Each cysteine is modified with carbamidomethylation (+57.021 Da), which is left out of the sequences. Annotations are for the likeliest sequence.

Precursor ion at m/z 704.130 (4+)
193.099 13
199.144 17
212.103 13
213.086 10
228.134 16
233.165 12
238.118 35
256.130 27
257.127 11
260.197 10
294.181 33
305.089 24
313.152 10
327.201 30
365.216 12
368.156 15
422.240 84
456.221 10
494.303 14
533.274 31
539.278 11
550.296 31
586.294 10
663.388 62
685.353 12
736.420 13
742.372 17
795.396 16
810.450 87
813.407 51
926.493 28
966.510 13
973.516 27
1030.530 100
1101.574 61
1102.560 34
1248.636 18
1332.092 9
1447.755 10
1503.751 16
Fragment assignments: y2 (294.181), y3 (365.216), y4 (422.240), y5 (550.296), y6 (663.388), y7 (810.450), y8 (973.516), y9 (1030.530), y10 (1101.574), y11 (1248.636), y14 (1503.751), b2 (199.144), b3 (327.201), b7 (685.353), b8 (742.372), b9 (813.407), b10 (926.493), y5-NH3 (533.274), b5-H2O (539.278), b9-H2O (795.396), b16-NH3 (1447.755), internal VQ (228.134), internal GPT-H2O (238.118), internal GPT (256.130)
Proposed peptide: VVQTEGAGALLTGIGPTFAGYFLQGAFK
Estimated confidence: 0.99
Modified residues: none; Elemental formula: C132H201N31O37; Calculated monoisotopic mass: 2812.4800 Da; Matched intensity: 79%; Bonds covered: 17 of 27; Taxon: Sordaria macrospora; Stretches of unproven order: T4-A7, L11-I14, G15-T17, F27-K28

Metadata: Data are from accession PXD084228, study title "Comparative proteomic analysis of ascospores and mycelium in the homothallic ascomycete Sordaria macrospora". The biological source of the sample is Sordaria macrospora. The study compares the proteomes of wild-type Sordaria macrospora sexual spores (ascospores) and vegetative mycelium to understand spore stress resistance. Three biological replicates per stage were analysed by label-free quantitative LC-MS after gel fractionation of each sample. Sample details: genotype: wild type; medium: SWG medium. Proteolytic enzyme: trypsin. Measured on Q Exactive HF (HCD).